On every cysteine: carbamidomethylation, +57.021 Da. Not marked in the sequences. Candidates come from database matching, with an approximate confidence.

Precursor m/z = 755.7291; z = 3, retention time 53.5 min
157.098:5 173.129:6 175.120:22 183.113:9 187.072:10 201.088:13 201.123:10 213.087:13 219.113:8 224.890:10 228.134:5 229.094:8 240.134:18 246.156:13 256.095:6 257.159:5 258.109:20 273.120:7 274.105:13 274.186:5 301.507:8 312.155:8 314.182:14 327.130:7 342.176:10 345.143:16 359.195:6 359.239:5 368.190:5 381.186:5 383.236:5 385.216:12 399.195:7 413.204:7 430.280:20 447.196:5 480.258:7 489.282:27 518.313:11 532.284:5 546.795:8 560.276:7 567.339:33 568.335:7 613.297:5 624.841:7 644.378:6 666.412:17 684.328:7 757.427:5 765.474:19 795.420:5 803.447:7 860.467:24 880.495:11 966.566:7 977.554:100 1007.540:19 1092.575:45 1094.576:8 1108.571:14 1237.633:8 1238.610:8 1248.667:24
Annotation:
* 175.120 = y1 +R
* 246.156 = y2 +A
* 359.239 = y3 +I
* 430.280 = y4 +A
* 567.339 = y5 +H
* 666.412 = y6 +V
* 765.474 = y7 +V
* 383.236 = y7²⁺
* 880.495 = y8 +D
* 977.554 = y9 +P
* 489.282 = y9²⁺
* 1092.575 = y10 +D
* 546.795 = y10²⁺
* 1248.667 = y12 +GV
* 624.841 = y12²⁺
* 795.420 = y17²⁺
* 201.123 = b2 +LS
* 183.113 = b2-H2O
* 240.134 = b3-H2O
* 173.129 = a2
* 157.098 = int(GV)
* 187.072 = int(GE)
* 201.088 = int(EA)
* 213.087 = int(DP)
* 219.113 = int(AF)
* 228.134 = int(GGL)
* 229.094 = int(GGGG)
* 256.095 = int(SGE-H2O)
* 258.109 = int(GEA)
* 274.105 = int(SGE)
* 312.155 = int(VDP)
* 345.143 = int(SGEA)
Proposed peptide: LSGEAFAGGGGLGVDPDVVHAIAR
Conf.: 0.99
Molecular formula: C99H157N29O32 | Precursor mass error: +4.6 ppm | Share of listed intensity explained: 66% | From protein: Uridylate kinase (pyrH, A0ABY6ICE9) | Order taken from the database: L1-S2, G3-A7, G8-L12, G13-V14

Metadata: The sample was sourced from Streptomyces peucetius subsp. caesius. The industrial Streptomyces peucetius strain G001 was engineered with aclarubicin and rhodomycin pathway genes and a dnrS deletion to produce N,N-dimethylated anthracyclines. Label-free quantitative proteomics of the engineered strain MAG304, grown in E1 medium and harvested after 2, 3 or 4 days, was used to check whether the P450 DoxA is abundant enough. Enzyme: trypsin. For these measurements the instrument was Q Exactive HF and fragmentation was done by HCD.